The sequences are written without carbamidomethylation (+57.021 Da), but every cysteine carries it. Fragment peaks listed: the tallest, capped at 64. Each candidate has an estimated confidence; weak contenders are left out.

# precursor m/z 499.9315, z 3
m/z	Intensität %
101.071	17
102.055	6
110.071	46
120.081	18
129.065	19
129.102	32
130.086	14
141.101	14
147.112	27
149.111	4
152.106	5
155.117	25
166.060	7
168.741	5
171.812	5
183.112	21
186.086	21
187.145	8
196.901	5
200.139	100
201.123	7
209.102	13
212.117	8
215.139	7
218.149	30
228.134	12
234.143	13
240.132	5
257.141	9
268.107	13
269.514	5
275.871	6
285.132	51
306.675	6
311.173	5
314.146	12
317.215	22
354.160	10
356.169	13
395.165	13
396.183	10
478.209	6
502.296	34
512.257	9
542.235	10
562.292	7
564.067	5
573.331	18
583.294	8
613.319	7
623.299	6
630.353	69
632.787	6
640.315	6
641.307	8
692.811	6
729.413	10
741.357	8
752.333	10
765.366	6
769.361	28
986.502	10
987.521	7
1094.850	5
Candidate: NIFHAGEVGAGQVAK (99%)
Mods: none | Chemical formula: C66H104N20O20 | Error: -0.6 ppm | Intensity explained: 71% | Cleavages seen: 12 of 14
Peaks accounted for:
101.071  immonium Q
102.055  immonium E
110.071  immonium H
120.081  immonium F
129.065  int(AG)
129.102  y1-H2O
130.086  y1-NH3
147.112  y1
186.086  int(GQ)
200.139  a2
201.123  y2-NH3
209.102  int(HA)
218.149  y2
228.134  b2
285.132  int(FH)
314.146  int(GAGQ)
317.215  y3
356.169  int(FHA)
395.165  int(HAGE)
502.296  y5
512.257  b4
562.292  y12^2
573.331  y6
583.294  b5
613.319  y7-NH3
630.353  y7
640.315  b6
729.413  y8
752.333  b7-NH3
769.361  b7

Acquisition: The proteins underwent trypsin digestion. Instrument: Q Exactive, HCD.